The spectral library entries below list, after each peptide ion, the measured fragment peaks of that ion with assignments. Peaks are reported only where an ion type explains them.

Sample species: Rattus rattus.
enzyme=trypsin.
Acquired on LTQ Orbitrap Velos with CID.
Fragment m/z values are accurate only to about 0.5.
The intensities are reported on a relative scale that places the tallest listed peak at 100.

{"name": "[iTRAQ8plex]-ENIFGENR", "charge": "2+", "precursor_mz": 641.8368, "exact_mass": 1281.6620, "moz": [272.23, 289.25, 434.35, 475.31, 531.28, 548.31, 549.35, 605.34, 606.43, 661.35, 662.33, 735.47, 736.48, 780.62, 808.55, 809.63, 832.50, 833.50, 848.54, 849.54, 850.51, 865.57, 966.65, 994.59, 995.59, 1108.61], "abundance": [28, 69, 62, 27, 10, 57, 12, 20, 9, 57, 15, 32, 10, 9, 41, 12, 15, 9, 11, 100, 42, 16, 11, 70, 41, 10], "ion": ["y2-NH3", "y2", "b1", "y4", "b2-NH3", "b2", "b2+i", "y5-NH3", "y5-NH3+i", "b3", "b3+i", "y6", "y6+i", "a4", "b4", "b4+i", "y7-NH3", "y7-NH3+i", "b5-NH3", "y7", "y7+i", "b5", "a6", "b6", "b6+i", "b7"]}
Chance of being right: 99%

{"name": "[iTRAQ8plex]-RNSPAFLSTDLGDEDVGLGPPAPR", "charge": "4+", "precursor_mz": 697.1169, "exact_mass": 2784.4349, "moz": [269.30, 272.19, 440.30, 537.31, 538.31, 545.93, 589.47, 594.36, 595.35, 640.17, 707.50, 754.16, 764.48, 765.52, 782.45, 840.20, 904.73, 962.28, 1011.76, 1031.30, 1040.34, 1096.85, 1125.37], "abundance": [13, 7, 10, 100, 28, 20, 6, 84, 25, 22, 8, 23, 34, 12, 9, 16, 9, 64, 18, 18, 92, 11, 41], "ion": ["y5^2", "y2", "y4", "y5", "y5+i", "b7^2", "b8^2", "y6", "y6+i", "b9^2 or y13^2", "y7", "b11^2 or y15^2", "y8", "y8+i", "b12^2", "b13^2", "b14^2", "b15^2", "b16^2", "b17-H2O^2", "b17^2", "b18^2", "b19^2"]}
Chance of being right: 99%

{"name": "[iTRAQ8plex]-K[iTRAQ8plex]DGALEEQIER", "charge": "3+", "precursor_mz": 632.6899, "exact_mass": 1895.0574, "moz": [304.26, 369.33, 417.43, 426.86, 490.72, 527.42, 545.34, 546.27, 547.42, 656.39, 674.43, 675.45, 676.63, 740.59, 796.74, 803.48, 804.46, 852.63, 916.57, 917.62, 987.57, 1044.59, 1045.65, 1159.60, 1160.59], "abundance": [3, 17, 3, 100, 8, 4, 10, 3, 6, 3, 15, 4, 10, 14, 42, 11, 4, 4, 8, 4, 4, 53, 25, 8, 5], "ion": ["y2", "b1^2", "y3", "b2^2", "b4^2", "y4-H2O", "y4", "y4+i", "b5^2", "y5-H2O", "y5", "y5+i", "b7^2", "b8^2", "b9^2", "y6", "y6+i", "b2", "y7", "y7+i", "y8", "y9", "y9+i", "y10", "y10+i"]}
Chance of being right: 99%

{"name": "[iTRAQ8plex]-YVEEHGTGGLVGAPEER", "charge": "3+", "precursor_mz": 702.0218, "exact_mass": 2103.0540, "moz": [304.28, 481.84, 510.21, 530.31, 531.31, 560.78, 567.40, 589.24, 601.36, 602.39, 617.99, 640.52, 658.38, 659.41, 665.58, 674.56, 724.18, 743.60, 752.46, 757.46, 758.46, 788.22, 825.53, 826.50, 870.52, 927.54, 962.53, 963.60, 965.76, 984.57, 985.57, 1085.61, 1086.60, 1124.65, 1142.61, 1143.59], "abundance": [19, 20, 13, 29, 8, 10, 15, 9, 12, 4, 62, 10, 100, 31, 9, 53, 30, 5, 13, 55, 20, 20, 34, 10, 10, 15, 12, 6, 5, 25, 12, 11, 6, 5, 23, 10], "ion": ["y2", "b5^2", "b6^2", "y4", "y4+i", "b7^2", "b2", "b8^2", "y5", "y5+i", "b9^2", "y13^2", "y6", "y6+i", "b10-H2O^2", "b10^2", "b11^2", "b12-H2O^2", "b12^2", "y7", "y7+i", "b13^2", "b4", "b4+i", "y8", "y9", "b5", "b5+i", "b16^2", "y10", "y10+i", "y11", "y11+i", "y12-H2O", "y12", "y12+i"]}
Chance of being right: 99%

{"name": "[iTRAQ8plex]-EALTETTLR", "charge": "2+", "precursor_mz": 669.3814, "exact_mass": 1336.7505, "moz": [406.27, 434.32, 435.32, 473.29, 477.43, 490.32, 491.33, 505.30, 506.32, 590.50, 618.41, 619.38, 701.48, 719.49, 720.45, 721.46, 830.62, 833.58, 834.56, 848.58, 849.56, 904.61, 905.59, 931.56, 949.63, 1032.63, 1033.62, 1034.60, 1050.63, 1145.76], "abundance": [3, 44, 4, 3, 3, 26, 5, 24, 5, 6, 21, 10, 6, 5, 30, 8, 5, 26, 8, 18, 7, 73, 27, 4, 3, 11, 100, 44, 4, 5], "ion": ["a1", "b1", "b1+i", "y4-NH3", "a2", "y4", "y4+i", "b2", "b2+i", "a3", "b3", "y5", "b4-H2O", "b4", "y6", "y6+i", "b5-H2O", "y7", "y7+i", "b5", "b5+i", "y8", "y8+i", "b6-H2O", "b6", "b7-H2O", "b7-NH3", "b7-NH3+i", "b7", "b8-H2O"]}
Chance of being right: 99%